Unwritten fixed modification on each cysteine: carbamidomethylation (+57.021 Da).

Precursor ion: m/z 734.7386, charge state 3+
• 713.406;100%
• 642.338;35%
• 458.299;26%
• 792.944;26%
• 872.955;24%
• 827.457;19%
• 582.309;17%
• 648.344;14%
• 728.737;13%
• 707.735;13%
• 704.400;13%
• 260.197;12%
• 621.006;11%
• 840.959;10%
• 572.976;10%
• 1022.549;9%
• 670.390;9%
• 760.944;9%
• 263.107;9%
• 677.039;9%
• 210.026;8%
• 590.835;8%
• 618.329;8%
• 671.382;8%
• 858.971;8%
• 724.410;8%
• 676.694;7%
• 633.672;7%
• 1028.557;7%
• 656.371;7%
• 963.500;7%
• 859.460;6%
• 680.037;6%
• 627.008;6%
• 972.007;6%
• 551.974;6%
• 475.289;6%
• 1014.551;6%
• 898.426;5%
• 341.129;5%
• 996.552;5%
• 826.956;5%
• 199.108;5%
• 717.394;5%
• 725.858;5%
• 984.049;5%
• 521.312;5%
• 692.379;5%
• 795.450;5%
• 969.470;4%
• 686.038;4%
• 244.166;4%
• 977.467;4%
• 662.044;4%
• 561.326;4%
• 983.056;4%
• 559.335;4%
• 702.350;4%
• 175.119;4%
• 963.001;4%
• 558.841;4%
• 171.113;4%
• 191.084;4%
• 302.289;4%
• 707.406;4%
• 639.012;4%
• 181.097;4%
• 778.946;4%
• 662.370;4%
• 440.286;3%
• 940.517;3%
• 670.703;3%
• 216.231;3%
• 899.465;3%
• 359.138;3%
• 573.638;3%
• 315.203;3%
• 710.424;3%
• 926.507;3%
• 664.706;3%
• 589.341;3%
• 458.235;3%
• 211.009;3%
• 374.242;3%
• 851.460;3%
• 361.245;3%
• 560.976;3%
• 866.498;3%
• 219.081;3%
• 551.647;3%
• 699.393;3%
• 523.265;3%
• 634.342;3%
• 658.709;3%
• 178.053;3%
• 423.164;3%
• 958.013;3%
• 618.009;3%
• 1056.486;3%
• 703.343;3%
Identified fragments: a2 191.084, b2 219.081, y2 260.197, int(CPT-H2O) 341.129, int(CPT) 359.138, y3 361.245, y4-H2O 440.286, y4 458.299, b10²⁺ 590.835, y5 618.329, y17³⁺ 662.044, p-CH4SO³⁺ 713.406, b13²⁺ 724.410, p-H2O³⁺ 728.737, b14²⁺ 792.944, b15²⁺ 872.955, b17-H2O²⁺ 963.001, b17-NH3²⁺ 963.500, b17²⁺ 972.007, y17-NH3²⁺ 984.049, y9 1022.549, b18²⁺ 1028.557
Candidate: M[+15.9949]APRPTQLLRPAVHCPTIK (0.90)
Molecular formula: C96H164N30O25S2; Monoisotopic mass: 2201.1925 Da; Error: +0.7 ppm; Intensity explained: 39%; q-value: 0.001; Protein match: 60S ribosomal protein L13 (Esi_0084_0036, D7G7K6); Protein positions: 45-63; Species: Ectocarpus siliculosus

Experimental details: The sample was taken from Ectocarpus siliculosus. enzyme=trypsin. The fragmentation method was HCD, and the measurements were made on Q Exactive HF-X.